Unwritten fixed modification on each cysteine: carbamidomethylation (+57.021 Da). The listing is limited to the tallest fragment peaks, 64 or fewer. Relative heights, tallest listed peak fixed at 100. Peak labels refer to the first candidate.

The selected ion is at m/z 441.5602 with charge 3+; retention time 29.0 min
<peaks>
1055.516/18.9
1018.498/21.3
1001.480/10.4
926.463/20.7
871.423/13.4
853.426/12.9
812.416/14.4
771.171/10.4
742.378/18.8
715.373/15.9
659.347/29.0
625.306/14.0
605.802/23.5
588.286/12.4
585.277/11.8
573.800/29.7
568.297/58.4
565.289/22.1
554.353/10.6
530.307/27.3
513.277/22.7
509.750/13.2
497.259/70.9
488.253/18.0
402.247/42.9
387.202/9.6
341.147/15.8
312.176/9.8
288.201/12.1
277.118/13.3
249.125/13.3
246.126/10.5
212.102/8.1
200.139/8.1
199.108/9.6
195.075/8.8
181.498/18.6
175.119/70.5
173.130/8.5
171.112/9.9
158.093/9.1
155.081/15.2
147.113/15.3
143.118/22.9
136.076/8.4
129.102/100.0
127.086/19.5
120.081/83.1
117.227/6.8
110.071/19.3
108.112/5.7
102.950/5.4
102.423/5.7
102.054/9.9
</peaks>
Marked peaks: 175.119: y1; 312.176: y2; 497.259: y4; 568.297: y5; 715.373: y6; 812.416: y7; 926.463: y9; 1055.516: y10; 171.112: b2; 158.093: y1-NH3; 143.118: a2; 212.102: internal-GGP; 341.147: internal-GPEG; 102.054: immonium E; 110.071: immonium H; 120.081: immonium F
Putative IDs:
  IGPEGGPFAGQHR (prob. 99%)
Chemical formula: C58H87N19O17 | Calculated monoisotopic mass: 1321.6527 Da | Precursor mass error: +4.6 ppm | Matched intensity: 41% | Cleavages seen: 9 of 12 | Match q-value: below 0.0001 | Protein's organism: Toxoplasma gondii | Order not shown by the fragments: I1-G2, G10-Q11

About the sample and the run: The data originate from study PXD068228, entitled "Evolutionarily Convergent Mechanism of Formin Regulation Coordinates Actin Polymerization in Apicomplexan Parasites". The material is from Toxoplasma gondii ME49. Sample details: strain: ME49; extract: in-gel tryptic digest. The enzyme used for digestion was trypsin. Measurements were performed with Orbitrap Eclipse as the instrument.